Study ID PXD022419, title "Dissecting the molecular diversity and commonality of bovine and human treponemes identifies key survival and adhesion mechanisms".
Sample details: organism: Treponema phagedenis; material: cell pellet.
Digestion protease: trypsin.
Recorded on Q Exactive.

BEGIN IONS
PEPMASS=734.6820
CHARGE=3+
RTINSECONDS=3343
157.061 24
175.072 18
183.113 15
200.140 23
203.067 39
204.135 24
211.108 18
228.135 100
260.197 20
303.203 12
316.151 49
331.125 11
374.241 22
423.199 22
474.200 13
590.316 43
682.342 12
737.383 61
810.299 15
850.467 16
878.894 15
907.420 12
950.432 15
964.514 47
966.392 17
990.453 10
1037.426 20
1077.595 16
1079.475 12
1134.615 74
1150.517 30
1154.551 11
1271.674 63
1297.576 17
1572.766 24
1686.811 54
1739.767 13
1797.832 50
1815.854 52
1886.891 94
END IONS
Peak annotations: {"175.072": "a2", "200.140": "int. IN-28", "203.067": "b2", "228.135": "int. IN", "260.197": "y2", "316.151": "b3", "331.125": "int. SEN", "374.241": "y3", "423.199": "int. DHGI", "590.316": "y5", "737.383": "y6", "850.467": "y7", "964.514": "y8", "1077.595": "y9", "1134.615": "y10", "1271.674": "y11", "1572.766": "y14", "1686.811": "y15", "1797.832": "y16-18", "1815.854": "y16", "1886.891": "y17"}
Likeliest peptide: SDLAENADDHGINIFSENLK
Estimated confidence: very high, 99%
Modifications: none
Formula: C93H144N26O36
Monoisotopic mass: 2201.0237 Da
Precursor error: +0.2 ppm
Backbone bonds with an ion: 14 of 19
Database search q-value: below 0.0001
Protein: RNA-binding transcriptional accessory protein (FUT82_00330, A0A0B7GXM5)
Position in protein: 301-320
Neutral mass: 2201.024 Da